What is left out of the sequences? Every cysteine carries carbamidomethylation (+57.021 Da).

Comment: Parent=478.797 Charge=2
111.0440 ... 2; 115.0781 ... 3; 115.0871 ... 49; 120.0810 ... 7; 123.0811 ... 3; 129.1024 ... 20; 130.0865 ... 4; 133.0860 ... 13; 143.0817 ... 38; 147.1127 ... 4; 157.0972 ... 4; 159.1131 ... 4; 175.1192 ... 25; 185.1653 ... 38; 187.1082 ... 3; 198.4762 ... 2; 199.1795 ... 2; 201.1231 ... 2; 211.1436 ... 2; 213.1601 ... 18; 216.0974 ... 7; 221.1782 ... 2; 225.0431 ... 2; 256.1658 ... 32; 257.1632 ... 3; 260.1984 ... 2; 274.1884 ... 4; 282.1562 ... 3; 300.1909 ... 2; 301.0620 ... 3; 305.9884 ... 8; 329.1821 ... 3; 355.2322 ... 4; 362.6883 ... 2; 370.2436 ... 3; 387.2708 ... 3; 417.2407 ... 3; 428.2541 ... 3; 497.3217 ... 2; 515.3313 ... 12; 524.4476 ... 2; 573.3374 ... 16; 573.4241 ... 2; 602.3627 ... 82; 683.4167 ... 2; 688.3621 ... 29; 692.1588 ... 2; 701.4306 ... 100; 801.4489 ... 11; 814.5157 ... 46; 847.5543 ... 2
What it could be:
* (+43.01)-VIVSQLVR (confidence 0.90)
Modifications: carbamylation on the N-terminus
Chemical formula: C42H77N13O12
Share of listed intensity explained: 75%
Bonds covered: 7 of 7
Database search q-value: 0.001
From protein: DNA-directed RNA polymerase subunit beta (rpoB, Q18CF1)
Position in protein: 132-139
Measured neutral mass: 955.579 Da
Residues the ladder does not order: none
Interpreted peaks: 175.1192 = y1; 274.1884 = y2; 387.2708 = y3; 515.3313 = y4; 602.3627 = y5; 701.4306 = y6; 814.5157 = y7; 143.0817 = b1; 256.1658 = b2; 355.2322 = b3; 257.1632 = y2-17; 370.2436 = y3-17; 497.3217 = y4-18; 115.0871 = a1; 159.1131 = int(VS-28); 185.1653 = int(IV-28); 187.1082 = int(VS); 213.1601 = int(IV); 216.0974 = int(SQ); 300.1909 = int(IVS); 329.1821 = int(SQL); 428.2541 = int(IVSQ)

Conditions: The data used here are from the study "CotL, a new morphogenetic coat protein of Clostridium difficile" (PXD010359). In terms of species, the sample is from Clostridioides difficile 630. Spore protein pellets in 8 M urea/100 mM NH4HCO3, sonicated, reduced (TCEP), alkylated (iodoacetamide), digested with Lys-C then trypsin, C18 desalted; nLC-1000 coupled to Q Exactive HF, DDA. Conditions of this sample: strain: 630; material: spores; extract: total spore proteins, urea 8 M. Protease for the digest: trypsin. Which instrument and fragmentation? Q Exactive HF and HCD.